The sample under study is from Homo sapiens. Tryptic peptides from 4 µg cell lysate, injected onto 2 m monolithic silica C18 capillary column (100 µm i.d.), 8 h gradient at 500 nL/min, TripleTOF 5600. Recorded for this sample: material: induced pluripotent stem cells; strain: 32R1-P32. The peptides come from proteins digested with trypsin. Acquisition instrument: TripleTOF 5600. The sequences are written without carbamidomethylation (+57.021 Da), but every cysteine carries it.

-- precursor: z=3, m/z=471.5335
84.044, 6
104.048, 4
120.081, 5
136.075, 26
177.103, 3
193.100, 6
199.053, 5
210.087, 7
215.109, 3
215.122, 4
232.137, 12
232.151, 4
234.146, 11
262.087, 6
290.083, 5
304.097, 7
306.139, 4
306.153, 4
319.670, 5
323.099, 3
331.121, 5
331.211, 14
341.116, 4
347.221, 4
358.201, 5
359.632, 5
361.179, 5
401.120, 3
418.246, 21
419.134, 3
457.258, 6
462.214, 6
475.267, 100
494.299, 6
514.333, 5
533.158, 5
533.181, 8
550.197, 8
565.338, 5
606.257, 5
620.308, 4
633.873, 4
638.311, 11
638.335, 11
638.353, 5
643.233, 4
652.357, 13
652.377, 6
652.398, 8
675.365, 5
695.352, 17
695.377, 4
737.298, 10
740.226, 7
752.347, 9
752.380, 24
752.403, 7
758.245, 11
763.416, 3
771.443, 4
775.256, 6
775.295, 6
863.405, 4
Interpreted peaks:
| m/z | ion |
|---|---|
| 232.137 | y2 |
| 331.211 | y3 |
| 418.246 | y4 |
| 475.267 | y5 |
| 638.335 | y6 |
| 319.670 | y6++ |
| 695.352 | y7 |
| 752.380 | y8 |
| 304.097 | b3 |
| 419.134 | b4 |
| 533.158 | b5 |
| 775.256 | b8 |
| 457.258 | y5-H2O |
| 620.308 | y6-H2O |
| 863.405 | y9-NH3 |
| 401.120 | b4-H2O |
| 758.245 | b8-NH3 |
| 84.044 | Q-NH3 immonium |
| 136.075 | Y immonium |
Sequences that fit:
  DGMDNQGGYGSVGR [0.99]
Molecular formula: C55H85N19O23S; Theoretical neutral mass: 1411.5786 Da; Share of listed intensity explained: 53%; Cleavages seen: 10 of 13; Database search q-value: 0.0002; Source protein: Heterogeneous nuclear ribonucleoprotein H3 (HNRNPH3, P31942); Species: Homo sapiens; Neutral mass: 1411.579 Da; Stretches of unproven order: D1-M3, G13-R14